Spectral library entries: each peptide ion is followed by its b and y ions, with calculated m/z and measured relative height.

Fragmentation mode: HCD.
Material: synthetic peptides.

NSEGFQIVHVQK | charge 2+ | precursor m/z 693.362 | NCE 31
147.113 (229) <y1>, 202.082 (703) <b2>, 275.171 (303) <y2>, 331.125 (313) <b3>, 374.240 (377) <y3>,
388.146 (189) <b4>, 426.259 (38) <y7^2>, 499.793 (67) <y8^2>, 511.299 (965) <y4>, 528.303 (175) <y9^2>,
535.215 (87) <b5>, 592.825 (182) <y10^2>, 610.367 (712) <y5>, 636.341 (211) <y11^2>, 663.273 (77) <b6>,
723.451 (581) <y6>, 776.357 (70) <b7>, 851.510 (525) <y7>, 875.426 (42) <b8>, 998.578 (303) <y8>,
1012.485 (116) <b9>, 1055.600 (1000) <y9>, 1111.553 (87) <b10>, 1184.642 (315) <y10>, 1239.612 (64) <b11>,
1271.674 (31) <y11>

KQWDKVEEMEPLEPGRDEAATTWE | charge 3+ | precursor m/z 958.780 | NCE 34
148.060 (281) <y1>, 222.124 (112) <b3^2>, 257.161 (136) <b2>, 334.140 (1000) <y2>, 435.187 (104) <y3>,
443.240 (171) <b3>, 457.740 (16) <b7^2>, 522.261 (66) <b8^2>, 536.235 (33) <y4>, 558.267 (356) <b4>,
587.782 (82) <b9^2>, 616.781 (24) <y11^2>, 652.303 (140) <b10^2>, 686.362 (196) <b5>, 700.829 (106) <b11^2>,
757.371 (59) <b12^2>, 785.430 (144) <b6>, 821.893 (25) <b13^2>, 914.473 (85) <b7>, 1034.494 (36) <b17^2>,
1043.516 (89) <b8>, 1099.015 (31) <b18^2>, 1134.534 (48) <b19^2>, 1170.052 (59) <b20^2>, 1174.556 (88) <b9>,
1220.576 (95) <b21^2>, 1232.554 (360) <y11>, 1271.100 (47) <b22^2>, 1303.599 (142) <b10>, 1361.597 (35) <y12>

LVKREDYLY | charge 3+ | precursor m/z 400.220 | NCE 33
182.081 (1000) <y1>, 213.160 (90) <b2>, 295.165 (14) <y2>, 371.216 (282) <b6^2>, 452.748 (59) <b7^2>,
497.356 (26) <b4>, 626.398 (48) <b5>, 741.425 (552) <b6>, 904.489 (319) <b7>

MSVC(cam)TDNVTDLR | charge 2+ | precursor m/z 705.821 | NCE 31
175.119 (172) <y1>, 219.080 (395) <b2>, 288.203 (1000) <y2>, 318.148 (107) <b3>, 403.230 (121) <y3>,
478.179 (42) <b4>, 504.278 (356) <y4>, 547.251 (132) <y9^2>, 596.785 (23) <y10^2>, 603.346 (148) <y5>,
694.253 (13) <b6>, 717.389 (381) <y6>, 808.296 (7) <b7>, 832.416 (447) <y7>, 907.365 (14) <b8>,
933.464 (883) <y8>, 1093.494 (954) <y9>, 1192.563 (189) <y10>, 1279.595 (128) <y11>

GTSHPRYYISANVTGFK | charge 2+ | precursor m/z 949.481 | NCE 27
351.203 (812) <y3>, 383.167 (349) <b4>, 452.250 (1000) <y4>, 674.326 (917) <b12^2>, 723.860 (345) <b13^2>,
774.384 (768) <b14^2>, 802.894 (750) <b15^2>, 876.429 (807) <b16^2>, 1075.532 (499) <b9>, 1233.601 (319) <b11>,
1418.743 (424) <y12>, 1446.712 (373) <b13>

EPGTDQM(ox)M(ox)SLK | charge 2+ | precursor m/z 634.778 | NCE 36
147.113 (1000) <y1>, 227.103 (29) <b2>, 260.197 (414) <y2>, 321.153 (136) <y5^2>, 347.229 (632) <y3>,
442.696 (59) <y7^2>, 493.220 (39) <y8^2>, 494.264 (494) <y4>, 570.257 (231) <y10^2>, 628.257 (38) <b6>,
641.300 (335) <y5>, 769.358 (404) <y6>, 884.385 (519) <y7>, 985.433 (82) <y8>, 1042.454 (356) <y9>,
1139.507 (33) <y10>

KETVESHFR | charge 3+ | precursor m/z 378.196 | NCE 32
175.119 (419) <y1>, 230.127 (384) <y3^2>, 258.145 (80) <b2>, 273.643 (259) <y4^2>, 322.187 (723) <y2>,
338.164 (87) <y5^2>, 359.193 (34) <b3>, 387.698 (113) <y6^2>, 438.222 (69) <y7^2>, 458.261 (42) <b4>,
459.246 (375) <y3>, 546.278 (864) <y4>, 674.336 (21) <b6>, 675.321 (1000) <y5>, 774.389 (333) <y6>,
875.437 (55) <y7>

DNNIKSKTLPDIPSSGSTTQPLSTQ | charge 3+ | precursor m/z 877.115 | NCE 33
147.076 (1000) <y1>, 230.077 (411) <b2>, 248.124 (628) <y2>, 335.156 (224) <y3>, 344.120 (465) <b3>,
448.240 (29) <y4>, 457.204 (219) <b4>, 545.293 (703) <y5>, 556.309 (52) <b10^2>, 613.822 (146) <b11^2>,
670.364 (127) <b12^2>, 672.331 (78) <b6>, 673.352 (35) <y6>, 762.407 (46) <b14^2>, 800.426 (51) <b7>,
834.434 (99) <b16^2>, 877.950 (284) <b17^2>, 901.474 (68) <b8>, 928.473 (90) <b18^2>, 979.507 (48) <y19^2>,
1014.558 (216) <b9>, 1043.027 (135) <b20^2>, 1226.638 (51) <b11>, 1339.722 (141) <b12>

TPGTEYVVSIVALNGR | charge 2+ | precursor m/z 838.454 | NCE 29
175.119 (32) <y1>, 199.108 (143) <b2>, 232.140 (46) <y2>, 256.129 (180) <b3>, 346.183 (136) <y3>,
357.177 (206) <b4>, 459.267 (122) <y4>, 486.219 (246) <b5>, 530.305 (284) <y5>, 629.373 (343) <y6>,
649.283 (153) <b6>, 739.404 (5) <y14^2>, 742.457 (210) <y7>, 748.351 (232) <b7>, 787.930 (375) <y15^2>,
829.489 (1000) <y8>, 847.420 (125) <b8>, 928.557 (915) <y9>, 934.452 (24) <b9>, 1027.626 (496) <y10>,
1047.536 (20) <b10>, 1146.604 (22) <b11>, 1190.689 (453) <y11>, 1217.641 (10) <b12>, 1319.732 (228) <y12>,
1330.725 (4) <b13>, 1420.779 (76) <y13>, 1477.801 (169) <y14>, 1574.854 (7) <y15>

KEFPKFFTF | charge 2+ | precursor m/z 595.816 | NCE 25
166.086 (295) <y1>, 258.145 (166) <b2>, 267.134 (592) <y2>, 389.218 (15) <b6^2>, 405.213 (612) <b3>,
414.202 (64) <y3>, 462.753 (74) <b7^2>, 467.247 (27) <y7^2>, 502.266 (82) <b4>, 513.276 (429) <b8^2>,
561.271 (36) <y4>, 630.361 (176) <b5>, 689.366 (95) <y5>, 777.429 (215) <b6>, 786.419 (1000) <y6>,
924.498 (490) <b7>, 933.487 (975) <y7>, 1025.546 (188) <b8>, 1062.530 (629) <y8>

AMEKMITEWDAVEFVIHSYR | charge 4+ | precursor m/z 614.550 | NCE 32
175.119 (123) <y1>, 203.085 (205) <b2>, 281.640 (141) <y4^2>, 332.127 (83) <b3>, 338.182 (258) <y2>,
387.716 (108) <y6^2>, 403.201 (25) <b7^2>, 425.214 (498) <y3>, 460.222 (107) <b4>, 461.251 (348) <y7^2>,
507.921 (22) <y12^3>, 525.772 (474) <y8^2>, 562.273 (1000) <y4>, 575.306 (557) <y9^2>, 591.263 (228) <b5>,
610.825 (619) <y10^2>, 668.338 (755) <y11^2>, 675.357 (998) <y5>, 703.328 (21) <b12^2>, 704.347 (346) <b6>,
761.378 (303) <y12^2>, 774.426 (560) <y6>, 805.395 (153) <b7>, 825.899 (83) <y13^2>, 876.423 (84) <y14^2>,
921.494 (607) <y7>, 932.965 (78) <y15^2>, 934.437 (478) <b8>, 998.485 (27) <y16^2>, 1050.537 (579) <y8>,
1149.605 (119) <y9>, 1220.642 (82) <y10>, 1335.669 (30) <y11>

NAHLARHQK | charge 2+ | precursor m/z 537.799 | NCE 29
147.113 (154) <y1>, 186.087 (30) <b2>, 275.171 (77) <y2>, 323.146 (361) <b3>, 400.717 (33) <b7^2>,
412.230 (76) <y3>, 436.230 (114) <b4>, 445.259 (1000) <y7^2>, 464.747 (255) <b8^2>, 480.778 (129) <y8^2>,
507.267 (31) <b5>, 568.331 (75) <y4>, 639.369 (378) <y5>, 663.369 (62) <b6>, 752.453 (447) <y6>,
800.427 (140) <b7>, 889.511 (135) <y7>, 928.486 (26) <b8>